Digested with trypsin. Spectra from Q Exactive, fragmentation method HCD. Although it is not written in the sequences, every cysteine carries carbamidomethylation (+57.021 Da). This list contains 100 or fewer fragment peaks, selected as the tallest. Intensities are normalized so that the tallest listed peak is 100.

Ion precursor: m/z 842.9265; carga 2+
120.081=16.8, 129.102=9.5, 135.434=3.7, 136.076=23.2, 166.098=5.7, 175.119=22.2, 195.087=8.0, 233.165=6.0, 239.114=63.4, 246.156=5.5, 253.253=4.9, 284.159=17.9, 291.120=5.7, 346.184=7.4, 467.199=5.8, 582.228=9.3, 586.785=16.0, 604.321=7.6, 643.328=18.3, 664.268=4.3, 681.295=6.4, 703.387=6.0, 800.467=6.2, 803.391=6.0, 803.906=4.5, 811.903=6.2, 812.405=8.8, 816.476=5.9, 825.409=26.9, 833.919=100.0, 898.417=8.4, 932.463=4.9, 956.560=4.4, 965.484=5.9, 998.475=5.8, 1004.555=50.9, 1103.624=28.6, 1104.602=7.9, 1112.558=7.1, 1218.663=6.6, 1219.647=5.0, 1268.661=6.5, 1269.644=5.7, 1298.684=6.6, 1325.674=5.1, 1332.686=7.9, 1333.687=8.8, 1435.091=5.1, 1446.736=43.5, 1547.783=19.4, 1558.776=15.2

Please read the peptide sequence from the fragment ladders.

The precursor at m/z 842.9265, charge 2+, has a neutral mass of 1683.838 Da.

The y series goes from the C-terminus, and its starting value is water plus a proton (19.018):
y1 175.119: +156.101 = R
y2 246.156: +71.037 = A
y? 604.321: +358.165 = an unassigned stretch
y? 703.387: +99.066 = V
y? 816.476: +113.089 = L/I
y? 1004.555: +188.079 = a gap that may be G + M, or S + T (this step gives no order)
y? 1103.624: +99.069 = V
y? 1332.686: +229.062 = a gap that may be D + N (this step gives no order)
y? 1446.736: +114.050 = N
y? 1547.783: +101.047 = T
What is left from the last y ion to MH+: 137.06 = H

Start at 1.007 (a proton) and follow the b series from the N-terminus:
b2 239.114: +238.107 = a gap that may be H + T (this step gives no order)
b4 467.199: +228.085 = a gap that may be M + P, or N + N (this step gives no order)
b5 582.228: +115.029 = D
b6 681.295: +99.067 = V

Joining the ladders at b 467.199 and y 1332.686: 114.03 = N

Together the steps give HTNNDV{188.079}LV{358.165}AR, with each open stretch written as its mass. L is written for L/I.

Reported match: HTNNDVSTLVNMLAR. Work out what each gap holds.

188.079: ST, 188.080 by calculation
358.165: NML, 358.167 by calculation
Its calculated mass is 1683.836 Da, and the precursor gives 1683.838.

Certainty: 0.99
Explained peaks: 833.919 = precursor-H2O++, 239.114 = b2+, 1004.555 = y9+, 1446.736 = y13+, 1103.624 = y10+, 175.119 = y1+, 1547.783 = y14+, 582.228 = b5+, 1333.687 = y12+ M+1, 1332.686 = y12+, 604.321 = y5+, 681.295 = b6+, 703.387 = y6+, 816.476 = y7+, 467.199 = b4+, 246.156 = y2+, 664.268 = b6-NH3+